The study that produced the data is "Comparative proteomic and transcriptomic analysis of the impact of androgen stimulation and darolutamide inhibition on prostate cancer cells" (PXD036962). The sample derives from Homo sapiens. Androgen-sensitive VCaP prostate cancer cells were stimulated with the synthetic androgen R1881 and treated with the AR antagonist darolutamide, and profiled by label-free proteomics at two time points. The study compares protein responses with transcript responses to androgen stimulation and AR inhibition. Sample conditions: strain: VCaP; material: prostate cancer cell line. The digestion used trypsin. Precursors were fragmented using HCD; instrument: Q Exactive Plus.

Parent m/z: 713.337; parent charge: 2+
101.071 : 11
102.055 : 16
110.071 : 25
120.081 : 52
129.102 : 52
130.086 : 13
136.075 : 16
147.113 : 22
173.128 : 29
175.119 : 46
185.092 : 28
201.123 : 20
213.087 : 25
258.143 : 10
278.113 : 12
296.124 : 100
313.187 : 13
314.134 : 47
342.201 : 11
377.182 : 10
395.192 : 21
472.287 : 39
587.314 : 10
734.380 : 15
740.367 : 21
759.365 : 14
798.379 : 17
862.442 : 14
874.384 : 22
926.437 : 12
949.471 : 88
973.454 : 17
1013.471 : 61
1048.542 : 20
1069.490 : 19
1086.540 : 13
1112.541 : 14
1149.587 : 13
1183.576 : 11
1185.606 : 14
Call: DPTVSQTFM(ox)LDR (confidence 99%)
Mods: oxidation on M9
Backbone bonds with an ion: 6 of 11
Source protein: General transcription factor 3C polypeptide 4 (GTF3C4, Q9UKN8)
Protein's organism: Homo sapiens
Order not fixed by the main ion series: D1-P2, T7-D11
Explained peaks: 101.071 -> imm. Q, 120.081 -> imm. F, 173.128 -> internal TV-CO, 175.119 -> y1, 185.092 -> a2, 201.123 -> internal TV, 213.087 -> b2, 296.124 -> b3-H2O, 314.134 -> b3, 377.182 -> internal QTF, 395.192 -> b4-H2O, 734.380 -> y6-CH4SO, 798.379 -> y6, 862.442 -> y7-CH4SO, 926.437 -> y7, 949.471 -> y8-CH4SO, 1013.471 -> y8, 1048.542 -> y9-CH4SO, 1112.541 -> y9, 1149.587 -> y10-CH4SO